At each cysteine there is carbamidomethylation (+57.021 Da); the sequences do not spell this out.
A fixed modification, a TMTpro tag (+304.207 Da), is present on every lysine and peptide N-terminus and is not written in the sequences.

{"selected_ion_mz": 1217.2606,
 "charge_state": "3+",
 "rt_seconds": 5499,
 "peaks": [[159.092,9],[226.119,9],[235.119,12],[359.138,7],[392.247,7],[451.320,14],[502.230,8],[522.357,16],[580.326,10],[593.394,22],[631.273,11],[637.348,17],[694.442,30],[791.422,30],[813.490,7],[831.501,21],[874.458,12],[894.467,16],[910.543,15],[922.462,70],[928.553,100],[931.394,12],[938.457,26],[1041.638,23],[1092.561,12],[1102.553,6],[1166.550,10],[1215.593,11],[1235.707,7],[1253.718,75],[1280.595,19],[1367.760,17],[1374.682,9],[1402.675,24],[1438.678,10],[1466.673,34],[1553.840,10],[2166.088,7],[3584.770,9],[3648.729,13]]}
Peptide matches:
1. STSGPGMPM[+15.9949]NWPQFEEWNPDLPHTAAK (prob. 65%)
2. STSGPGM[+15.9949]PMNWPQFEEWNPDLPHTAAK (prob. 35%)
Same sequence; the site is what is uncertain.
Observed mass: 3648.760 Da
Matched peaks under the best match: y6 at 928.553 | y9 at 1253.718 | b7 at 922.462 | b11 at 1466.673 | y4 at 694.442 | b6 at 791.422 | b11-CH4SO at 1402.675 | y7 at 1041.638 | y3 at 593.394 | y5 at 831.501 | b10 at 1280.595 | b4 at 637.348 | y10 at 1367.760 | a7 at 894.467 | y2 at 522.357 | y6-H2O at 910.543 | y1 at 451.320 | internal PH at 235.119 | y16++ at 1092.561 | internal PQFEE at 631.273 | b3 at 580.326 | a11 at 1438.678 | b9 at 1166.550 | y11 at 1553.840 | immonium W at 159.092 | internal PQ at 226.119 | internal PQFE at 502.230 | y9-H2O at 1235.707 | internal PM[+15.9949]N at 359.138 | y5-H2O at 813.490 | b1 at 392.247 | y16-H2O at 2166.088 | b9-CH4SO at 1102.553

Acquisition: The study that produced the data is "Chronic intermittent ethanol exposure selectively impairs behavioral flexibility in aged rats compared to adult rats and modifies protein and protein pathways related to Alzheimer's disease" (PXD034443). Biological source: Rattus norvegicus. Sample details: material: hippocampus; time: young adult (8 weeks old at start); tmt mix: ethanol gavage and water gavage rats; fraction: 1. The proteins were cleaved with trypsin. MS used: Q Exactive HF.